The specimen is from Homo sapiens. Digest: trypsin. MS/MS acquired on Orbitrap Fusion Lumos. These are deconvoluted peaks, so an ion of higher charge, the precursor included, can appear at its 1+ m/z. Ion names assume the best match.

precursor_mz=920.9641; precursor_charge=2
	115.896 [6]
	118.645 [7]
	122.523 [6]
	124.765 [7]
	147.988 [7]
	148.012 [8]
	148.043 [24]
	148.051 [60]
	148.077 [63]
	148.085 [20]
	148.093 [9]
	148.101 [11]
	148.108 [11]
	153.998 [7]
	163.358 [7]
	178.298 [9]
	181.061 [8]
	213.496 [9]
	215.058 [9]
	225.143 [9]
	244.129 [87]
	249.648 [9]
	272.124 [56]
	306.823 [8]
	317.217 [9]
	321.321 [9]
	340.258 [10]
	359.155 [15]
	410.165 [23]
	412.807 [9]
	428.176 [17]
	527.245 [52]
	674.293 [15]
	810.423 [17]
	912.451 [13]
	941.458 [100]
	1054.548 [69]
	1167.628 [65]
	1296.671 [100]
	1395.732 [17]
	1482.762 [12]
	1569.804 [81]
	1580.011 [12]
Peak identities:
| m/z | ion |
|---|---|
| 317.217 | y3 |
| 810.423 | y7 |
| 941.458 | y8 |
| 1054.548 | y9 |
| 1167.628 | y10 |
| 1296.671 | y11 |
| 1395.732 | y12 |
| 1482.762 | y13 |
| 1569.804 | y14 |
| 272.124 | b2 |
| 359.155 | b3 |
| 674.293 | b6 |
| 428.176 | b4-H2O |
| 527.245 | b5-H2O |
| 244.129 | a2 |
| 912.451 | prec-NH3(2+) |
Match: D[+57.0215]VSSVELLMNNHQGIK
Match probability: 35%
Could also be: [+57.0215]-DVSSVELLMNNHQGIK 35%
The doubt is over which residue is modified.